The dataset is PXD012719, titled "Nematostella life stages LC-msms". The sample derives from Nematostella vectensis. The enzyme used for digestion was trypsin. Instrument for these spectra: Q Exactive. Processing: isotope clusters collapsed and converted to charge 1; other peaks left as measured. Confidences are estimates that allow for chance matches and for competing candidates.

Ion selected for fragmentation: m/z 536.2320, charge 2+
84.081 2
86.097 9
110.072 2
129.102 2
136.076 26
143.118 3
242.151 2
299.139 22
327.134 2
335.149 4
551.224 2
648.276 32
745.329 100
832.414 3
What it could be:
1) YYPPSEC(+57.02)R [0.99]
Chemical formula: C47H66N12O15S; Matched intensity: 90%; Backbone bonds with an ion: 4 of 7
Peak identities: 745.329 (y6+), 648.276 (y5+), 136.076 (imm Y), 299.139 (a2+), 335.149 (y2+), 551.224 (y4+), 327.134 (b2+)